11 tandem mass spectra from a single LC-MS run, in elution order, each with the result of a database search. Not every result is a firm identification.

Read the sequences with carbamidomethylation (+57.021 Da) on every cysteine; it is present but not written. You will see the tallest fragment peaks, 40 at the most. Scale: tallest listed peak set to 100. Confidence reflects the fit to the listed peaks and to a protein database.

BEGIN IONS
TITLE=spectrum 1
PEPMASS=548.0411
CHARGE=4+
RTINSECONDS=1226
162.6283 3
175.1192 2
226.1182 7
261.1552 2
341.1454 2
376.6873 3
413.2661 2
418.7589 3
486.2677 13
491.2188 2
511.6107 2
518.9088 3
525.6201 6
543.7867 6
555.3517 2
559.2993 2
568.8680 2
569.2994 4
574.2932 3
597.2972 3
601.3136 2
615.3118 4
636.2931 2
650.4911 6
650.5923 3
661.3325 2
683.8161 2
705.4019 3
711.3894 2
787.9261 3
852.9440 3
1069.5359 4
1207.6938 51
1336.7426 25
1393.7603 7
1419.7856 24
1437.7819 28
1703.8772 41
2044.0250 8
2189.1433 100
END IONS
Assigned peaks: p at 2189.1433; b10 at 1207.6938; b14 at 1703.8772; b12 at 1437.7819; b11 at 1336.7426; b12-H2O at 1419.7856; y4 at 486.2677; PQ internal at 226.1182; b13³⁺ at 525.6201; p-NH3⁴⁺ at 543.7867; y5 at 615.3118; b13²⁺ at 787.9261; y6²⁺ at 376.6873; y5-H2O at 597.2972; y2 at 261.1552
ID: RLNRPQIITDETHEPQNK
Assignment confidence: 0.90
Other possibilities: none found
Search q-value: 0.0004
Protein match: Adipocyte plasma membrane-associated protein (apmap, A0A6P6L703)
Precursor neutral mass: 2188.135 Da

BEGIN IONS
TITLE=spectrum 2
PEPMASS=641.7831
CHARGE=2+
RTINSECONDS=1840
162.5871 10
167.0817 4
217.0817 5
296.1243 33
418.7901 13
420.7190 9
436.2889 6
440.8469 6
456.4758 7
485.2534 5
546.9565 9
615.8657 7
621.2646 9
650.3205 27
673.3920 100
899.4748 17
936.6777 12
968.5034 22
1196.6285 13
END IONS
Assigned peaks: y7 at 673.3920; y10-H3PO4 at 968.5034; y9 at 899.4748; b2 at 217.0817
ID: SES[Phospho]PEPSGVSVK
Assignment confidence: 0.90
Other possibilities: none found
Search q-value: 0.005
Protein match: NLR family CARD domain-containing protein 3-like (LOC113074250, A0A6P6N358)
Precursor neutral mass: 1281.552 Da

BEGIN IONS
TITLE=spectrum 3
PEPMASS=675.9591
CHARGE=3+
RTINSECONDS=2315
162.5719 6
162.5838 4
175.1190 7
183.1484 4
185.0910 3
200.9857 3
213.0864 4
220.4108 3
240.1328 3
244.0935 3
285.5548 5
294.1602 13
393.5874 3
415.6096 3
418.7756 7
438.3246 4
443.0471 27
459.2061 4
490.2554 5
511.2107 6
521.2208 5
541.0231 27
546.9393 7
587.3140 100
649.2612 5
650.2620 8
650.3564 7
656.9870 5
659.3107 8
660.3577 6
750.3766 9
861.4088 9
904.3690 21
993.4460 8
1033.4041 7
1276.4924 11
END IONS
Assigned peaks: y5 at 587.3140; b8 at 904.3690; y5²⁺ at 294.1602; b11 at 1276.4924; y7-NH3 at 861.4088; y6 at 750.3766; y1 at 175.1190; b9 at 1033.4041; y4 at 490.2554; PS internal at 185.0910; DQ internal at 244.0935
ID: DTERGSEEEDQYPSLDR
Assignment confidence: 0.90
Other possibilities: none found
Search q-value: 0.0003
Protein match: Microtubule-associated protein 1B-like isoform X1 (LOC113066880, A0A6P6ME03)
Precursor neutral mass: 2024.855 Da

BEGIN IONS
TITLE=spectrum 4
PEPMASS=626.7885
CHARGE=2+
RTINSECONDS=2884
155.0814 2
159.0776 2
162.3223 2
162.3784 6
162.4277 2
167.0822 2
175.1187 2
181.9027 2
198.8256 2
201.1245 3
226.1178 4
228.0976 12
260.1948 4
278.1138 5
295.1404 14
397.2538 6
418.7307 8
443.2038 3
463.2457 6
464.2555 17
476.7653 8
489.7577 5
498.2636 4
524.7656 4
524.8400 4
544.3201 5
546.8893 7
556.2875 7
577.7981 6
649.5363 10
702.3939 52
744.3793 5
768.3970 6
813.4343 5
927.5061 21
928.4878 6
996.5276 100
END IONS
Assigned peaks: y9-H3PO4 at 996.5276; y6 at 702.3939; y8 at 927.5061; y8²⁺ at 464.2555; b3-H3PO4 at 228.0976; p-H3PO4²⁺ at 577.7981; y3 at 397.2538; y7-NH3 at 813.4343; y4 at 544.3201; y2 at 260.1948; PQ internal at 226.1178; SAFH internal at 443.2038; b2 at 159.0776
ID: SAS[Phospho]PQSAFHLK
Assignment confidence: 0.95
Other possibilities: none found
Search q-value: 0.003
Precursor neutral mass: 1251.562 Da

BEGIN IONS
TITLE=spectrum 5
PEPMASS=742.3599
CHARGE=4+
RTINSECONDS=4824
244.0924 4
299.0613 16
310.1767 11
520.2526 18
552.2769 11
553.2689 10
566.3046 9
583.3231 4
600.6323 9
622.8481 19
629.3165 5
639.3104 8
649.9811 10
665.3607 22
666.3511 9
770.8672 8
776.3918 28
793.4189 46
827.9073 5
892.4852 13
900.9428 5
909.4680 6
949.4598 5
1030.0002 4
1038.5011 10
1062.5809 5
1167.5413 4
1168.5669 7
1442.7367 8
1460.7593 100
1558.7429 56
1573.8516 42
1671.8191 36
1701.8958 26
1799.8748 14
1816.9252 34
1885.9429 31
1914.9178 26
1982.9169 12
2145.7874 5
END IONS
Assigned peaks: b13-H3PO4 at 1460.7593; b13 at 1558.7429; y6 at 793.4189; b14-H3PO4 at 1573.8516; b14 at 1671.8191; b16-H3PO4 at 1816.9252; y6-NH3 at 776.3918; b16 at 1914.9178; b15-H3PO4 at 1701.8958; y5 at 665.3607; b11-H3PO4²⁺ at 622.8481; b13³⁺ at 520.2526; b15 at 1799.8748; y7 at 892.4852; y4 at 552.2769; y2 at 310.1767; b15³⁺ at 600.6323; b13-H2O²⁺ at 770.8672; y10-H2O²⁺ at 639.3104; b14-NH3²⁺ at 827.9073; b9 at 1062.5809; y9 at 1167.5413; b5 at 583.3231; QD internal at 244.0924
ID: RPTVESHRVS[Phospho]ITDLQDCVQLNQYK
Assignment confidence: 0.75
Other possibilities: RPTVES[Phospho]HRVSITDLQDCVQLNQYK (0.20)
The fragments leave the site open.
Precursor neutral mass: 2965.410 Da

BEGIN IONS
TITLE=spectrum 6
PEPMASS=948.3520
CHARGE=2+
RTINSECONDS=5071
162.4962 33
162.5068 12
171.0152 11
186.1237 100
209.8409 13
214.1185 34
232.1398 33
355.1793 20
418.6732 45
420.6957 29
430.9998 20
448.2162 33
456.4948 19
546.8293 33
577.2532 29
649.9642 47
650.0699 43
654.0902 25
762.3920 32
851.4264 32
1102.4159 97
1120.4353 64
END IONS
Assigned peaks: a2 at 186.1237; y10-H3PO4 at 1120.4353; b2 at 214.1185; y2 at 232.1398; y4 at 448.2162; y5 at 577.2532
ID: NVYDWSS[Phospho]EEEETDGR
Assignment confidence: 0.70
Other possibilities: NVYDWS[Phospho]SEEEETDGR (0.20)
The fragments leave the site open.
Precursor neutral mass: 1894.689 Da

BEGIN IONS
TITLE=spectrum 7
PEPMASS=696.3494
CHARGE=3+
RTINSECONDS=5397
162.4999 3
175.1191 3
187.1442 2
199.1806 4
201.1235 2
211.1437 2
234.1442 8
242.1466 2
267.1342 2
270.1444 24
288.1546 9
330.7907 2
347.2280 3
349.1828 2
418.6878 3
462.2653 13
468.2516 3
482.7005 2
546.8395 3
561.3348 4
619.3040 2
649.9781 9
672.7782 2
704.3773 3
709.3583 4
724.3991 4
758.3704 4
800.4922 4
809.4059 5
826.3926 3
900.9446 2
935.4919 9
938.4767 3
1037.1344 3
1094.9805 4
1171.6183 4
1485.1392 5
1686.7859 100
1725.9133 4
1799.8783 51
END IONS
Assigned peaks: y15 at 1686.7859; y16 at 1799.8783; b3-H2O at 270.1444; b3 at 288.1546; y2 at 234.1442; y7 at 809.4059; y13²⁺ at 758.3704; y3 at 347.2280; SI internal at 201.1235
ID: SSIIGNSQEAYKDAFEISK
Assignment confidence: 0.90
Other possibilities: none found
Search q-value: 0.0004
Precursor neutral mass: 2086.026 Da

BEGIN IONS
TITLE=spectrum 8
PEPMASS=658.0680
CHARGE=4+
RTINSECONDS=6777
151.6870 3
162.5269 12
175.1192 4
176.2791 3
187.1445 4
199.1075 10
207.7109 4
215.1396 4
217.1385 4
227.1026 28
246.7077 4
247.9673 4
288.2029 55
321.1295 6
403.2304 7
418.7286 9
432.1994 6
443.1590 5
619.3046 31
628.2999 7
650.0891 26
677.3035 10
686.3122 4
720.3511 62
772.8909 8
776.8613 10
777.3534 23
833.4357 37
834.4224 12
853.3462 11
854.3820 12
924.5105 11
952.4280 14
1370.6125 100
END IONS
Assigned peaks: b12 at 1370.6125; y6 at 720.3511; y2 at 288.2029; y7 at 833.4357; y5 at 619.3046; PE internal at 227.1026; b14-NH3²⁺ at 777.3534; b8 at 952.4280; b14-H2O²⁺ at 776.8613; b12-NH3²⁺ at 677.3035; PE-CO internal at 199.1075; b11²⁺ at 628.2999; y3 at 403.2304; IT internal at 215.1396; IT-CO internal at 187.1445; y1 at 175.1192
ID: DTTNHFHVFVGDLSPEITTDDIR
Assignment confidence: 0.90
Other possibilities: none found
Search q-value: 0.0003
Precursor neutral mass: 2628.243 Da

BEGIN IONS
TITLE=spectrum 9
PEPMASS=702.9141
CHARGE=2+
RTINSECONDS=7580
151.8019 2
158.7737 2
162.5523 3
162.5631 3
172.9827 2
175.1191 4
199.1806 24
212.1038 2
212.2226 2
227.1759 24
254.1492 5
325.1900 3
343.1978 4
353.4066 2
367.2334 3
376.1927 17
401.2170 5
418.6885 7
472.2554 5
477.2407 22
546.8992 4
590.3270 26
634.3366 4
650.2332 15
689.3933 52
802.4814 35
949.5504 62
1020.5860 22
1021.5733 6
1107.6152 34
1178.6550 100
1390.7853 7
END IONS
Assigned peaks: y12 at 1178.6550; y9 at 949.5504; y7 at 689.3933; y8 at 802.4814; y11 at 1107.6152; y6 at 590.3270; a2 at 199.1806; b2 at 227.1759; y10 at 1020.5860; y5 at 477.2407; y4 at 376.1927; LASA internal at 343.1978; y1 at 175.1191; b4-H2O at 367.2334
ID: ILASAFIVLTGSGR
Assignment confidence: 0.99
Other possibilities: none found
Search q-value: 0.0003
Precursor neutral mass: 1403.814 Da

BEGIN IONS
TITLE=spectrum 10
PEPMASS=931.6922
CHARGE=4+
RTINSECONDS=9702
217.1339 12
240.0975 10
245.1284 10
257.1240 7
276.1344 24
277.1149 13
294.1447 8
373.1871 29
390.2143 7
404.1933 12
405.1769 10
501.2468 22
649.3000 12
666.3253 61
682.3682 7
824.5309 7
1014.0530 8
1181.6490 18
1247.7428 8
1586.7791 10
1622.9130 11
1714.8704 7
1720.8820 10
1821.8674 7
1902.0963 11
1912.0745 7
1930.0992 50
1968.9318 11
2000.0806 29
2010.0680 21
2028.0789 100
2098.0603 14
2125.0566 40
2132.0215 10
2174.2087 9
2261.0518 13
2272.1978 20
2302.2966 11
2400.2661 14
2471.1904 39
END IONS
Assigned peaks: y20 at 2471.1904; y10 at 1181.6490; y18 at 2261.0518; y16 at 1968.9318; y17 at 2132.0215; y15 at 1821.8674
ID: TELS[Phospho]PSFINPSPLEYFMNEEHPLEEEKPLAR
Assignment confidence: 0.30
Other possibilities: T[Phospho]ELSPSFINPSPLEYFMNEEHPLEEEKPLAR (0.15); TELSPSFINPS[Phospho]PLEYFMNEEHPLEEEKPLAR (0.10)
The fragments leave the site open.
Precursor neutral mass: 3722.740 Da

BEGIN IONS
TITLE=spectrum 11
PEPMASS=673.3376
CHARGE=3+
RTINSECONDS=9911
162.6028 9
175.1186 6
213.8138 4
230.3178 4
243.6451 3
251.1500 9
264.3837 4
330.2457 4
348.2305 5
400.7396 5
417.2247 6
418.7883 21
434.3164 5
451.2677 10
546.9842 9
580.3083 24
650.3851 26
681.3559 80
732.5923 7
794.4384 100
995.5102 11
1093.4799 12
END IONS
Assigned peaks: y6 at 794.4384; y5 at 681.3559; y4 at 580.3083; b10-H2O at 1093.4799; y3 at 451.2677; b2 at 251.1500; b4-H3PO4 at 417.2247; y1 at 175.1186
ID: HLPS[Phospho]PPSLDSIITEYLR
Assignment confidence: 0.75
Other possibilities: HLPSPPS[Phospho]LDSIITEYLR (0.10); HLPSPPSLDS[Phospho]IITEYLR (0.05)
The fragments leave the site open.
Precursor neutral mass: 2016.991 Da

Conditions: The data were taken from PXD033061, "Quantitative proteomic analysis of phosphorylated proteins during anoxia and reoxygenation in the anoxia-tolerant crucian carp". The sample under study is from Carassius carassius. The study asks how protein phosphorylation in the brain and liver of the anoxia-tolerant crucian carp changes during anoxia and reoxygenation. Fish were kept 5 days in normoxia, 5 days in anoxia, or 5 days in anoxia followed by 1 day of reoxygenation, and phosphopeptides were quantified label-free. This deposit holds only brain runs. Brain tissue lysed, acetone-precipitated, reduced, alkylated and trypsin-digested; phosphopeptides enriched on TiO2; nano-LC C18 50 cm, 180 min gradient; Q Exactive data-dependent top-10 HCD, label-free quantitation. Digestion enzyme: trypsin. MS instrument: Q Exactive.